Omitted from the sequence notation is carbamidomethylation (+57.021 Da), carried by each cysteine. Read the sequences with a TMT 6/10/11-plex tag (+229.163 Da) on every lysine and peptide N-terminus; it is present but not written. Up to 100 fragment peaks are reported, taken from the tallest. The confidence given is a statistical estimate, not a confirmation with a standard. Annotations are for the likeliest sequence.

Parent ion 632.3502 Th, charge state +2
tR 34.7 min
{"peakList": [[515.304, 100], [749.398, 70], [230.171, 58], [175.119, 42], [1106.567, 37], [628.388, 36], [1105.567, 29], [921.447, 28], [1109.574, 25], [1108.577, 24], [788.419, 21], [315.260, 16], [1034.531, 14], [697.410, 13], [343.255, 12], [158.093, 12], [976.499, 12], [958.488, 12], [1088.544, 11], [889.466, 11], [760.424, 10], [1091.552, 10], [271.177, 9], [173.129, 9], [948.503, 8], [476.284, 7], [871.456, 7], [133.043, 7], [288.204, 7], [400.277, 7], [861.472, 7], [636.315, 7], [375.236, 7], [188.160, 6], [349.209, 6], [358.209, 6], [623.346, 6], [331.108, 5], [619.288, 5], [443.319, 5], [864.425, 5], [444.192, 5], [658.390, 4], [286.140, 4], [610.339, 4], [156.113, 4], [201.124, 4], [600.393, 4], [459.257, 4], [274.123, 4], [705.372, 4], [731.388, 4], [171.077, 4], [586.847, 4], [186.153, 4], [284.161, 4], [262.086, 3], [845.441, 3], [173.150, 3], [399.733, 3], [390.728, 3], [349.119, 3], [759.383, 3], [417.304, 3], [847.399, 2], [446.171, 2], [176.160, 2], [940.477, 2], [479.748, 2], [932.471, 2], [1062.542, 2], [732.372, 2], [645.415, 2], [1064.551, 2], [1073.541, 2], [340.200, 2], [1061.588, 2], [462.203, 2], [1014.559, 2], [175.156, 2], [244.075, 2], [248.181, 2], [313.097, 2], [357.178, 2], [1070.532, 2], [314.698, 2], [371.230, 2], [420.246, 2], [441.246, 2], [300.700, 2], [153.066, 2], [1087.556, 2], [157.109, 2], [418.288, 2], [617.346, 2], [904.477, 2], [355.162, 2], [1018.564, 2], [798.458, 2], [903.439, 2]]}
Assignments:
175.119 y1
288.204 y2
375.236 y3
476.284 y4
636.315 y5
749.398 y6
864.425 y7
921.447 y8
343.255 b1
400.277 b2
515.304 b3
628.388 b4
788.419 b5
889.466 b6
976.499 b7
157.109 y1-18
158.093 y1-17
271.177 y2-17
358.209 y3-17
459.257 y4-17
619.288 y5-17
731.388 y6-18
732.372 y6-17
847.399 y7-17
903.439 y8-18
871.456 b6-18
958.488 b7-18
315.260 a1
600.393 a4
760.424 a5
861.472 a6
948.503 a7
623.346 prec-18^2
173.129 internal SL-28
201.124 internal SL
244.075 internal CT-18
262.086 internal CT
274.123 internal IC
286.140 internal GDI
331.108 internal CTS-18
349.119 internal CTS
446.171 internal GDIC
462.203 internal ICTS
133.043 imm. C(cam)
230.171 whole tag
Peptide call: LGDICTSLR
Est. probability: 99%
Molecular formula: C50[13C]4H95N14[15N]O17S
Calculated mass: 1262.6856 Da
Protein: Synaptotagmin-2 (Syt2, P29101)
Location: 274-282
Organism: Rattus norvegicus

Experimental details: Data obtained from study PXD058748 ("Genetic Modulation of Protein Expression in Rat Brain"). This one is from Rattus norvegicus. The proteins were cleaved with trypsin. Spectra were recorded on Orbitrap Fusion using HCD fragmentation.